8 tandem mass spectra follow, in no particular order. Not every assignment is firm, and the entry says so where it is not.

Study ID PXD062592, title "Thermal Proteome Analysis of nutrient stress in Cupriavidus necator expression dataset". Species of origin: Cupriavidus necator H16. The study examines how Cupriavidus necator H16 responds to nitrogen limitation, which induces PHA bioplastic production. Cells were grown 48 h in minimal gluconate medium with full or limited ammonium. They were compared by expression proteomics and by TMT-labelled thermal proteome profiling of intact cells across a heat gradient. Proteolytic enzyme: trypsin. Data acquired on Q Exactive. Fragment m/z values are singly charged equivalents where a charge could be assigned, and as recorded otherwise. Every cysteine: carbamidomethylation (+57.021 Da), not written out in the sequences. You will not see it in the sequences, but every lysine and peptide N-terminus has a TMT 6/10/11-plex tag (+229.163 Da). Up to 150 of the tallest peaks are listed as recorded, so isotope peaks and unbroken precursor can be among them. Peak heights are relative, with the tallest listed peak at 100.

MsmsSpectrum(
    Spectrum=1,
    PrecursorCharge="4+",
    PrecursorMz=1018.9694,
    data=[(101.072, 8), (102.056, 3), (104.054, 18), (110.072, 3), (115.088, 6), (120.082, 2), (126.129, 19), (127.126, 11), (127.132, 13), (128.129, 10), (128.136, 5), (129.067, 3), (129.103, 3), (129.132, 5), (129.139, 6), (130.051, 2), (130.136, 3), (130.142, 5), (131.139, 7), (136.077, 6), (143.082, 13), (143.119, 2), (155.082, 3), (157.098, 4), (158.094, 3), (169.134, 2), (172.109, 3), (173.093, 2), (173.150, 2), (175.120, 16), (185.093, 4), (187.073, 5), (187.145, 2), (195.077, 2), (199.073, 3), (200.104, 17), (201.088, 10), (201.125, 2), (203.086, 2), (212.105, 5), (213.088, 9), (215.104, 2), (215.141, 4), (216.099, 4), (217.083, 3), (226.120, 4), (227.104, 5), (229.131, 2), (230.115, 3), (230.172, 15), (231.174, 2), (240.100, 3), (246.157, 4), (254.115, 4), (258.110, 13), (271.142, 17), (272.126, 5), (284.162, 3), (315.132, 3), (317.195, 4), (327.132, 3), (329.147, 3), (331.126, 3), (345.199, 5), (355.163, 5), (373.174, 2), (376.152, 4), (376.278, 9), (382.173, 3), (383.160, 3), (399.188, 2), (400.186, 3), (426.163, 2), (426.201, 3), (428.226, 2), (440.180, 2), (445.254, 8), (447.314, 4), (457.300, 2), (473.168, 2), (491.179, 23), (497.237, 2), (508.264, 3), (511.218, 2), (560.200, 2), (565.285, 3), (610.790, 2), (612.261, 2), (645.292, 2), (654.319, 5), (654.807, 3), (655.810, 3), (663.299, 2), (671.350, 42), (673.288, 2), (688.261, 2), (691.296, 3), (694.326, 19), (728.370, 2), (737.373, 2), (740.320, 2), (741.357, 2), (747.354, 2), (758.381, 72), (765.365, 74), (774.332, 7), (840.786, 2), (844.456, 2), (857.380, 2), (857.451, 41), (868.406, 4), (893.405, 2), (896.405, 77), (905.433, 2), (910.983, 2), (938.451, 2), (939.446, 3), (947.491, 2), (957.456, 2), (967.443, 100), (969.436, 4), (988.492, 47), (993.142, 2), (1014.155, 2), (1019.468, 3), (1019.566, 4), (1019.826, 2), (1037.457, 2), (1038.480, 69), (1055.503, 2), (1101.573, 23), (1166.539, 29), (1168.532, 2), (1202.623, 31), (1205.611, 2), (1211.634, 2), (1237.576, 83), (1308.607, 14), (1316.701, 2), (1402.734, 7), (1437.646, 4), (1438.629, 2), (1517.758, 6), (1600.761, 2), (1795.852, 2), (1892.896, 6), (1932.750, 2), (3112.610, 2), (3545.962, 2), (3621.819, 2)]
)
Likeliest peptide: DYGEAMAAQAAEGAEGVDTNPDYDSLTLMVSPEQAAR
Est. probability: 99%
Lower-ranked matches: nothing close
Theoretical neutral mass: 4071.8517 Da
Explained intensity: 89%
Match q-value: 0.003
Peaks accounted for: 101.072 imm(Q), 102.056 imm(E), 104.054 imm(M), 115.088 int AA-CO, 126.129 reporter, 127.126 reporter, 127.132 reporter, 128.129 reporter, 128.136 reporter, 129.067 int GA, 129.103 int GV-CO, 129.132 reporter, 129.139 reporter, 130.136 reporter, 130.142 reporter, 131.139 reporter, 136.077 imm(Y), 143.082 int AA, 157.098 int GV, 158.094 y(1)-NH3+, 172.109 int AQ-CO, 173.093 int EA-CO, 175.120 y(1)+, 185.093 int SP, 187.073 int GE, 187.145 int LT-CO, 199.073 int DT-H2O, 200.104 int AQ, 201.088 int EA, 201.125 int SL, 203.086 int AM, 212.105 int NP, 213.088 int PD, 215.104 int VD, 215.141 int LT, 216.099 int TN, 217.083 int DT, 227.104 int PE, 229.131 y(2)-NH3+, 230.115 int EQ-CO, 230.172 intact tag, 231.174 intact tag M+1, 240.100 int EQ-H2O, 246.157 y(2)+, 254.115 int AAE-H2O, 258.110 int EQ, 271.142 int AAQ, 272.126 int AAE, 284.162 int VSP, 315.132 int GAEG, 317.195 y(3)+, 327.132 int NPD, 329.147 int EQA, 331.126 int DTN, 345.199 b(1)+, 355.163 int PEQ, 373.174 int GVDT, 376.152 int PDY, 400.186 int QAAE, 426.201 int PEQA, 428.226 y(4)-NH3+, 445.254 y(4)+, 491.179 int PDYD, 497.237 int PEQAA, 508.264 b(2)+, 565.285 b(3)+, 654.319 y(6)-NH3+, 671.350 y(6)+, 691.296 int PDYDSL, 694.326 b(4)+, 737.373 a(5)+, 741.357 y(7)-NH3+, 747.354 b(5)-H2O+, 758.381 y(7)+, 765.365 b(5)+, 857.451 y(8)+, 868.406 a(6)+, 896.405 b(6)+, 938.451 y(17)-NH3++, 939.446 a(7)+, 967.443 b(7)+, 988.492 y(9)+, 1038.480 b(8)+, 1101.573 y(10)+, 1166.539 b(9)+, 1202.623 y(11)+, 1237.576 b(10)+, 1308.607 b(11)+, 1402.734 y(13)+, 1437.646 b(12)+, 1517.758 y(14)+, 1795.852 y(16)+, 1892.896 y(17)+

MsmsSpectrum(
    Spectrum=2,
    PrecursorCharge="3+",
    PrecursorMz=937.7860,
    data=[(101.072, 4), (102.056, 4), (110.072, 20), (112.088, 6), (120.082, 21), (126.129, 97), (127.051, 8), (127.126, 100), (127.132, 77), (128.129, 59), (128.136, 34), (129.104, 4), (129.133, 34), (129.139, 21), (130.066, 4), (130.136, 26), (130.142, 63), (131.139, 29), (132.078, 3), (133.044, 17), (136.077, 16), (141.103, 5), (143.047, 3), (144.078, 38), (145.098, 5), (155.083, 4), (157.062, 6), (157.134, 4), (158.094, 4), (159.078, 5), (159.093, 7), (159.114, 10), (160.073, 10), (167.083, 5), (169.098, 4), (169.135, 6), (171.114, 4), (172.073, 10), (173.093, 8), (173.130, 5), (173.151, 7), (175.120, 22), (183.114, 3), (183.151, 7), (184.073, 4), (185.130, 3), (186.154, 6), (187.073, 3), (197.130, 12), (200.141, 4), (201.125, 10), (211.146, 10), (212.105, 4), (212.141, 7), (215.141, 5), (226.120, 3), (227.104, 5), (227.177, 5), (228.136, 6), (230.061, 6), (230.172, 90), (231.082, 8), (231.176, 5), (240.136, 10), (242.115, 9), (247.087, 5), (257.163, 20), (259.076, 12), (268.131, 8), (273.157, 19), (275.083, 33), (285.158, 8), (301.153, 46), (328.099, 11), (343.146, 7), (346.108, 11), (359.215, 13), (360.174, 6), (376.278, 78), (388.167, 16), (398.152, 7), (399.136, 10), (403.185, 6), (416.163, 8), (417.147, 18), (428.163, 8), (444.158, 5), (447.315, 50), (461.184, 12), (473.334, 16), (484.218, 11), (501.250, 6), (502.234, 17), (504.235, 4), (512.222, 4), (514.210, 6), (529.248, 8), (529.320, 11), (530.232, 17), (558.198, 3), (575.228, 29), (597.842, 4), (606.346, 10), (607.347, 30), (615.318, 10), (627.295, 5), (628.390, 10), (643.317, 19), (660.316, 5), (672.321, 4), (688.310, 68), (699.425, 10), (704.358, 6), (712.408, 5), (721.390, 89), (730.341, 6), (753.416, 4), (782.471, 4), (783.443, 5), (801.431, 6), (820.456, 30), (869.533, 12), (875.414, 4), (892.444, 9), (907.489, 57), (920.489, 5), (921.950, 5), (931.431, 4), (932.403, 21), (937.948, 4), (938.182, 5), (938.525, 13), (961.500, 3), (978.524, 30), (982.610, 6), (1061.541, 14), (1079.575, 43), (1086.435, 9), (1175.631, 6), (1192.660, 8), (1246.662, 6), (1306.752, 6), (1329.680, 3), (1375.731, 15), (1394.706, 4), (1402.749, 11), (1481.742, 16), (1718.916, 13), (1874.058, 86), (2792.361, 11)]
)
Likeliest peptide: unassigned

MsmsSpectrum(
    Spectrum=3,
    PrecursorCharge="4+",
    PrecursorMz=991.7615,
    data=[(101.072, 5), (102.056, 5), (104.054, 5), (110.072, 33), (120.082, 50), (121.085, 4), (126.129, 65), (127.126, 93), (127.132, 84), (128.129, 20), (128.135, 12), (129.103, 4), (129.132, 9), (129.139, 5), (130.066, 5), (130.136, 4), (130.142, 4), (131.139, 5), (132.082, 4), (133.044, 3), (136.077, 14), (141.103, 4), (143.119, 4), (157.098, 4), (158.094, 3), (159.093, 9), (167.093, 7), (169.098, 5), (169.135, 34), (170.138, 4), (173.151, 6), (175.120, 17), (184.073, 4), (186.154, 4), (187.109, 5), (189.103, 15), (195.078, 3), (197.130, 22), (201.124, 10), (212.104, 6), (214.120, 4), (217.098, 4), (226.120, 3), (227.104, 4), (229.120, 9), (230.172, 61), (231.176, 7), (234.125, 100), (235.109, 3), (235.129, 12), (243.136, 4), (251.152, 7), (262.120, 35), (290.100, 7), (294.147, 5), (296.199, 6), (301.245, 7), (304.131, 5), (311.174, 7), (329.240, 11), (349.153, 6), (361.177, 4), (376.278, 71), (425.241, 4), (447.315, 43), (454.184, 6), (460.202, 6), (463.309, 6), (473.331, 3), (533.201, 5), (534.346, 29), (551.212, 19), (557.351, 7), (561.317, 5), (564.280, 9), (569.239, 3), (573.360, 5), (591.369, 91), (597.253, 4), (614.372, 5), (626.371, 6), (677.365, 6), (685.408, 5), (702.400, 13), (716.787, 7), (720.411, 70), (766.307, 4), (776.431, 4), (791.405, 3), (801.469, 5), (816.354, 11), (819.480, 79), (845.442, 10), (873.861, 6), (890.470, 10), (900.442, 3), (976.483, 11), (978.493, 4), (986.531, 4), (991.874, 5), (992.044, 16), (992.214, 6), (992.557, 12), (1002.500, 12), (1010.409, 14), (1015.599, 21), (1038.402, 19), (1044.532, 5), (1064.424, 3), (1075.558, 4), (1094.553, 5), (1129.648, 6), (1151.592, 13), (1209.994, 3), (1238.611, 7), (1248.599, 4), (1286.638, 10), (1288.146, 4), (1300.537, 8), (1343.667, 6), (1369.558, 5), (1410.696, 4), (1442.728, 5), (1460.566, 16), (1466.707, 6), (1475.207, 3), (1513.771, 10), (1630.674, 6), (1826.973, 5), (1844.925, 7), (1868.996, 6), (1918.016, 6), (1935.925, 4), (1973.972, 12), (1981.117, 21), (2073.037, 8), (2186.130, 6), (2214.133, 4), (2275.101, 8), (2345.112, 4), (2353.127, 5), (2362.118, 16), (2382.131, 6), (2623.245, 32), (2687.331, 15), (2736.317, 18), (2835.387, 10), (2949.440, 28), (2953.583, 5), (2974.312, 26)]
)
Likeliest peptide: no confident match

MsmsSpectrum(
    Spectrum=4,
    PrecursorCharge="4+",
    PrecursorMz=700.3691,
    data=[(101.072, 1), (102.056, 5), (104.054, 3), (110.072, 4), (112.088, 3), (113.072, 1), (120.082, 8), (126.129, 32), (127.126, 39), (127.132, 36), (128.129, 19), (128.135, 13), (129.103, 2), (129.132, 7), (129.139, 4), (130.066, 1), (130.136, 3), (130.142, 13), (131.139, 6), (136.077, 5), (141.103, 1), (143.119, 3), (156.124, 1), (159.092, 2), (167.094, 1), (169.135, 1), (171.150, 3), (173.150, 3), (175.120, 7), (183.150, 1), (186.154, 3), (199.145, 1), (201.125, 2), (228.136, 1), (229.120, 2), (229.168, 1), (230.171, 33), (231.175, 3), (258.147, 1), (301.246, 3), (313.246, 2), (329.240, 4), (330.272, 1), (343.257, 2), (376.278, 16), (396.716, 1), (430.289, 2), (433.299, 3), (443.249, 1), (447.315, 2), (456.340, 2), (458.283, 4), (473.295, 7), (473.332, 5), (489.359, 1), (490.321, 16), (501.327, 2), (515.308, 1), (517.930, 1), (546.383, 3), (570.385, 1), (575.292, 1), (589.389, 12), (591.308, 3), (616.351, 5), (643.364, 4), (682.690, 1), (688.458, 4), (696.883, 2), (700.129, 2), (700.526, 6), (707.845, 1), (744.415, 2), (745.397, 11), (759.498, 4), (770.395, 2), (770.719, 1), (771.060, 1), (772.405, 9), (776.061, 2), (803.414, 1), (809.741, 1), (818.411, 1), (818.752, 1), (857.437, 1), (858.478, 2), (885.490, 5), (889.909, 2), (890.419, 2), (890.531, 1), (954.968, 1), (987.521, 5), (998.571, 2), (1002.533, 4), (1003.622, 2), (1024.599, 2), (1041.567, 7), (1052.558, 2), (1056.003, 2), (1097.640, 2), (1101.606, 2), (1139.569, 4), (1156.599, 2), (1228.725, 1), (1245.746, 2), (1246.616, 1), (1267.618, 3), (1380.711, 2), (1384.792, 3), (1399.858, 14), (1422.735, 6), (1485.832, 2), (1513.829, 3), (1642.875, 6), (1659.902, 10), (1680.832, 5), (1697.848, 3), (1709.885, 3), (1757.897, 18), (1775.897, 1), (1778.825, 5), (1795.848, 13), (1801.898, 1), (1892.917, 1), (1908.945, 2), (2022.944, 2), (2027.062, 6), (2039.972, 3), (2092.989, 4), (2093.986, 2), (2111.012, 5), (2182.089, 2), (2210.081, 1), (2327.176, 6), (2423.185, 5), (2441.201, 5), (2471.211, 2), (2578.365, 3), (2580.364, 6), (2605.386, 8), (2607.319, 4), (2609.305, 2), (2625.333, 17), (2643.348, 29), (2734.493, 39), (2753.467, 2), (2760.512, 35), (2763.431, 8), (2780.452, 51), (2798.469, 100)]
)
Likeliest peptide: no peptide assigned

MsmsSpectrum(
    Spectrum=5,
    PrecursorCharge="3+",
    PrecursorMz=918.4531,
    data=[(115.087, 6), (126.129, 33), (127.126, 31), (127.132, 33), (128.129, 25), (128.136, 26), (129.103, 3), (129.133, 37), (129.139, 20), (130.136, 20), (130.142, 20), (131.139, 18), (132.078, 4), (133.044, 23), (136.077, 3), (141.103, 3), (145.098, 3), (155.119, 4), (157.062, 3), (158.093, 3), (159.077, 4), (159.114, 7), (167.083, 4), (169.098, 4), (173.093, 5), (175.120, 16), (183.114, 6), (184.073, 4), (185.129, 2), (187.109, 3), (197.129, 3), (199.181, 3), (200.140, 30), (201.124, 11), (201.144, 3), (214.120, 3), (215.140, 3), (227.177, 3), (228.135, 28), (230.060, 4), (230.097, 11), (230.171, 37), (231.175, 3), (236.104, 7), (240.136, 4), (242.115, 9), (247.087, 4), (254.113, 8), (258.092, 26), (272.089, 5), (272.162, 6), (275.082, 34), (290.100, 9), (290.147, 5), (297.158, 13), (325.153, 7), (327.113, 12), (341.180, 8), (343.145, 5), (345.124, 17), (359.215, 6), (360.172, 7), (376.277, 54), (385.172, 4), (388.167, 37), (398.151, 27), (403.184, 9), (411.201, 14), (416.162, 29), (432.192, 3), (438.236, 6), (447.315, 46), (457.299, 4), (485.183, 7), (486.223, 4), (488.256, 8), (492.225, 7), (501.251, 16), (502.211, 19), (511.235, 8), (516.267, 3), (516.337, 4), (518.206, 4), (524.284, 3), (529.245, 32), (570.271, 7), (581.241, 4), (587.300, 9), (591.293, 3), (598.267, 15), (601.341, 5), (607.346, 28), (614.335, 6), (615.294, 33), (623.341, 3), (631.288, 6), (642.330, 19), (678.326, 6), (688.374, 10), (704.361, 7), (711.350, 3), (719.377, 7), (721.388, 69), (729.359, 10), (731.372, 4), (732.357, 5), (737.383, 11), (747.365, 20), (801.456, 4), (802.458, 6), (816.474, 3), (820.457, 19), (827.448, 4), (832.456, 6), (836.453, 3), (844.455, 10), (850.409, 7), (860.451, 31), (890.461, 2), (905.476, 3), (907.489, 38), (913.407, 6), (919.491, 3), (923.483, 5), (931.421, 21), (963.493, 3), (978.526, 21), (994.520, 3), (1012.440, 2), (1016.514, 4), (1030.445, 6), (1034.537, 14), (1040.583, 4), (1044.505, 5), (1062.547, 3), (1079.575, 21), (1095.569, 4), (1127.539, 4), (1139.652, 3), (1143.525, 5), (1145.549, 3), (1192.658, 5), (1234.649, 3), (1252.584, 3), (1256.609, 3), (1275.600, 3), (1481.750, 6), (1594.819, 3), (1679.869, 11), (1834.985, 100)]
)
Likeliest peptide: no peptide assigned

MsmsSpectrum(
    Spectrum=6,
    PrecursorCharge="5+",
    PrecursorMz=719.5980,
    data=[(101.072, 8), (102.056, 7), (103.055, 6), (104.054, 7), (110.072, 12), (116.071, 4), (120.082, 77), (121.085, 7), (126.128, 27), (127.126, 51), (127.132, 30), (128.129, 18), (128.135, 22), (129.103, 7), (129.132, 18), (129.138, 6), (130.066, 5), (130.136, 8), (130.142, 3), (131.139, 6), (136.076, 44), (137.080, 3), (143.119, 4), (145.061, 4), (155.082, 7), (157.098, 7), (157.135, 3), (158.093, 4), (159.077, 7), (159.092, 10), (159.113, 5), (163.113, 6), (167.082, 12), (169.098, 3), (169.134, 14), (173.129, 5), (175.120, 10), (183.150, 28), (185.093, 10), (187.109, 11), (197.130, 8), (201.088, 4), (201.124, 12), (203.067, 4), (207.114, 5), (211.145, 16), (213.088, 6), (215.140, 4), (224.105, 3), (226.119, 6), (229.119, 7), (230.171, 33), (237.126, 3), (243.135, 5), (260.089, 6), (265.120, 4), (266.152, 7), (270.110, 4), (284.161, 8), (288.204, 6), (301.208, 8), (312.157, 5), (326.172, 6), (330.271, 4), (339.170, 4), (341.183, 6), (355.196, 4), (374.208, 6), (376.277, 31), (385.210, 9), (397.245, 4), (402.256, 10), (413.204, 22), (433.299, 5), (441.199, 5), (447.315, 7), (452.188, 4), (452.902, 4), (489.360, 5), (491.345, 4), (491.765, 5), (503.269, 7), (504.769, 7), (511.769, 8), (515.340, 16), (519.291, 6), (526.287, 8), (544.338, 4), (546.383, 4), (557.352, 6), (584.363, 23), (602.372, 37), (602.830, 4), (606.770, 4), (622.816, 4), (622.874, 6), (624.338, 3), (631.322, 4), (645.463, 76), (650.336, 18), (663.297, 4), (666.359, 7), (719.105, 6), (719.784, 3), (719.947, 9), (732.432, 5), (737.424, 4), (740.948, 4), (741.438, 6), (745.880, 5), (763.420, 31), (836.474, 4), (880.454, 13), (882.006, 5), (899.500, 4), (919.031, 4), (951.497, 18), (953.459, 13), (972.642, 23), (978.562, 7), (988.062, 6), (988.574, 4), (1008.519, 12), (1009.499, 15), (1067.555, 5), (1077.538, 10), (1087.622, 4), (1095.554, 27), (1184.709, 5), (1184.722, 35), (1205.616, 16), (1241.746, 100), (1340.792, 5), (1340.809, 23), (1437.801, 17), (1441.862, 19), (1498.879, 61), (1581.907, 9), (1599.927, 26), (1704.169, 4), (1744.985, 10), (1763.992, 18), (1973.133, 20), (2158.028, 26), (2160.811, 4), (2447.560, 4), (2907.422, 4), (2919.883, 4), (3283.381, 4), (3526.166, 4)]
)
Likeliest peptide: unknown

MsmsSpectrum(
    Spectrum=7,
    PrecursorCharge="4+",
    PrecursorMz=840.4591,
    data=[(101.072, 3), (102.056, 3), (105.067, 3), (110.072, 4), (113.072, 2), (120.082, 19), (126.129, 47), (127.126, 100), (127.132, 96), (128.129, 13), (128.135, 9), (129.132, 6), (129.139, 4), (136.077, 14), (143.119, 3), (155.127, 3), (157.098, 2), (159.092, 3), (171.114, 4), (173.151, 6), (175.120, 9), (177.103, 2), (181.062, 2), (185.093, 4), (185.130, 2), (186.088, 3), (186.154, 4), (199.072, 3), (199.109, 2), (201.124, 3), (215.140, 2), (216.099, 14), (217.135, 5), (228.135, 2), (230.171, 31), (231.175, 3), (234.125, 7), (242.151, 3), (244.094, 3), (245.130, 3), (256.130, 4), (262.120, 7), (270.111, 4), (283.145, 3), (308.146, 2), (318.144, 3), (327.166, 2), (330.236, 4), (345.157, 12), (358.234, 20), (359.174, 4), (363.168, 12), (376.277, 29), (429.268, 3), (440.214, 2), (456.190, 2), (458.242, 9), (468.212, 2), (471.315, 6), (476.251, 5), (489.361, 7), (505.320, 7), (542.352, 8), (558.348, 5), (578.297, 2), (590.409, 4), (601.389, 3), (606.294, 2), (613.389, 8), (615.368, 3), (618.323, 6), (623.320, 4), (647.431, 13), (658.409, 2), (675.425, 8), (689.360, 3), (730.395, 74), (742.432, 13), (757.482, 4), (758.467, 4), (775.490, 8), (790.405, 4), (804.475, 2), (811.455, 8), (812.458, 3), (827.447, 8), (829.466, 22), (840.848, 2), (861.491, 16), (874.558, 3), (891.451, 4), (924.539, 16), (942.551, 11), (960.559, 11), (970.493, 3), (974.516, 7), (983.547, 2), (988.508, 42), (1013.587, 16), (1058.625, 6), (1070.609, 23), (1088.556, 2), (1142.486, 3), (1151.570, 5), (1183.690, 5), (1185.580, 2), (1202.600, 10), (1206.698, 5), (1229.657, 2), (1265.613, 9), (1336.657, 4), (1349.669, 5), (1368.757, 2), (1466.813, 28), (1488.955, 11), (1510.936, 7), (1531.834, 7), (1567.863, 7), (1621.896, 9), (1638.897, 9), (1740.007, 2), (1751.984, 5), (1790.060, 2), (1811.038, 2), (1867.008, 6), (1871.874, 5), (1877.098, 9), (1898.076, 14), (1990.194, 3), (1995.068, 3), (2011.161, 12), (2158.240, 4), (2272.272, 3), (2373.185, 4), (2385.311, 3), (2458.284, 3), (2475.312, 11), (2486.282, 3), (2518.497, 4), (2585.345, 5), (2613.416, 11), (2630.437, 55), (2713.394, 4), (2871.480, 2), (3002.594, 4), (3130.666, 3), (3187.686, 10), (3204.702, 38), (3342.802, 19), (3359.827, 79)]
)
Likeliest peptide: unknown

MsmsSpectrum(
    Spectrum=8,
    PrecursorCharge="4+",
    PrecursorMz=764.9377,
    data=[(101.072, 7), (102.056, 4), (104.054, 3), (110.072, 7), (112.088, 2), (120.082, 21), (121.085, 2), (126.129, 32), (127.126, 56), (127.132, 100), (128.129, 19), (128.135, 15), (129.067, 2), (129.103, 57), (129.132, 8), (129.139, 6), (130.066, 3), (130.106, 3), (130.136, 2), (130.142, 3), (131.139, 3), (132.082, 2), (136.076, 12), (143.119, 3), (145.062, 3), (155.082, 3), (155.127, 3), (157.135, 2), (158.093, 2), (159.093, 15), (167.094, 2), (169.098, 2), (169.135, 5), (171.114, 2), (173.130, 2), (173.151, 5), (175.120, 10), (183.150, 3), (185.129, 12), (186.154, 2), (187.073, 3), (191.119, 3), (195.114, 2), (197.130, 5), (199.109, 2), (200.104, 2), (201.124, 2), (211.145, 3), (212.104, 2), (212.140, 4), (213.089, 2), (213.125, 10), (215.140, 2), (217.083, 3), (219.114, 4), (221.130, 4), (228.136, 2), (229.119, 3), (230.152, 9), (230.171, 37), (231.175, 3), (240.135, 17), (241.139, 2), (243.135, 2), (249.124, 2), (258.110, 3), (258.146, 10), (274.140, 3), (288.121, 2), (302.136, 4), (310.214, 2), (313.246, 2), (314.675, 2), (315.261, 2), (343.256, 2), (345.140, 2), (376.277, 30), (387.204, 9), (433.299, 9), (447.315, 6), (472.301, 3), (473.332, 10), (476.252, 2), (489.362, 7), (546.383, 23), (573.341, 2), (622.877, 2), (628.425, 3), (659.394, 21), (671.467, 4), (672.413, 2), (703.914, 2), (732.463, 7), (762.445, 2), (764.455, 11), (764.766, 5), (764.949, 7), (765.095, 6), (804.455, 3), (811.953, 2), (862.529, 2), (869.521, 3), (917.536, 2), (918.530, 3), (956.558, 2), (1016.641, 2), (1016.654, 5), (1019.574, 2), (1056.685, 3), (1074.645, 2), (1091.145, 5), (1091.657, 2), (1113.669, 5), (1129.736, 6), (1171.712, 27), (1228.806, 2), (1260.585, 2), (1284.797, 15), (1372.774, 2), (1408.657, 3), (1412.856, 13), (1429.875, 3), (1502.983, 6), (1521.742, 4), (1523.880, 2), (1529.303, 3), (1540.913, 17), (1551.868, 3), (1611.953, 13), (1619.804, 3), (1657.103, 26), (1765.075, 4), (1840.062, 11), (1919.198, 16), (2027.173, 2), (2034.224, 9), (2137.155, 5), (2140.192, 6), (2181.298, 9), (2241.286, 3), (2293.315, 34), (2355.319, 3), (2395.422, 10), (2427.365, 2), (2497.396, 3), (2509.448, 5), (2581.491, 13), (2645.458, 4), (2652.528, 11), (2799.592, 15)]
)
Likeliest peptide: no reliable match